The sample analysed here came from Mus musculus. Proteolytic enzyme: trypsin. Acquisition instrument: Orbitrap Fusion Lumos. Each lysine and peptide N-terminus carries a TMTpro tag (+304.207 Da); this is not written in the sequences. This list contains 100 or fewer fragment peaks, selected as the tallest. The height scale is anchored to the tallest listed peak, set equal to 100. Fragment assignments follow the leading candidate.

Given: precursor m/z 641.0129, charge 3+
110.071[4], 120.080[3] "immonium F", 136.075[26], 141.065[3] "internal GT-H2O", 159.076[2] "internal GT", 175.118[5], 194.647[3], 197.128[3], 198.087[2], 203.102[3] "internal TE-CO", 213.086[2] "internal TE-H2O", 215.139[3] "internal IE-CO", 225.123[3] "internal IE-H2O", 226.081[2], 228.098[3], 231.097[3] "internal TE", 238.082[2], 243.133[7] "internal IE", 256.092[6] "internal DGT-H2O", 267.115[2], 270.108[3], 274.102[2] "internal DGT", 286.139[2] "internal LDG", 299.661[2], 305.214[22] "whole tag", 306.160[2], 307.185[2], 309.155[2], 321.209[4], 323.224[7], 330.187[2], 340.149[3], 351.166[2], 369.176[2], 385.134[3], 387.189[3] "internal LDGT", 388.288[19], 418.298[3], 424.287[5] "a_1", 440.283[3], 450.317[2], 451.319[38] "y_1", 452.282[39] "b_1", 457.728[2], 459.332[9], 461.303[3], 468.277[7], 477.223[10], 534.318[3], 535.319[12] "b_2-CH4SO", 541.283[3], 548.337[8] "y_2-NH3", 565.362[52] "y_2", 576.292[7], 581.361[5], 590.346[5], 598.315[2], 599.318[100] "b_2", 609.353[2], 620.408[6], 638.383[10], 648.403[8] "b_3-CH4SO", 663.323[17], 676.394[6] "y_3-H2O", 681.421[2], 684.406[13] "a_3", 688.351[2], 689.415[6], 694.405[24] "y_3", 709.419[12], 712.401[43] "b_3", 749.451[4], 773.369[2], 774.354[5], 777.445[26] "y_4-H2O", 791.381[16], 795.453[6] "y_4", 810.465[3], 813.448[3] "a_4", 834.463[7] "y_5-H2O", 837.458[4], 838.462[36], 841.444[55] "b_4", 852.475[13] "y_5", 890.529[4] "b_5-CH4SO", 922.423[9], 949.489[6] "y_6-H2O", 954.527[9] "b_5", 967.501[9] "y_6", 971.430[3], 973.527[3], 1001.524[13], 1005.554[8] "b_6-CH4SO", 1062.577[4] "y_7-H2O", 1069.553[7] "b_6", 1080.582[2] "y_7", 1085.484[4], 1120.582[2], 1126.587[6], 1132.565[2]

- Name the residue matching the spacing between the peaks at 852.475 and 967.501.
  The match is aspartate (D): gap 115.026, residue mass 115.027.

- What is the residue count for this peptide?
  11 amino acid residues.

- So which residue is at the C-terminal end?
  K = lysine.

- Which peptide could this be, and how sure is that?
  FM[Oxidation]IELDGTENK
Confidence in the match: very strong, 99%
Competing matches: none

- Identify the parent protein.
  Beta-enolase (Eno3, P21550), residues 93 to 103.

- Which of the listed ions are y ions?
  y1, y2, y3, y4, y5, y6 and y7.

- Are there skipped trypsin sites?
  No site was missed.

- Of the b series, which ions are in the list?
  b1, b2, b3, b4, b5 and b6.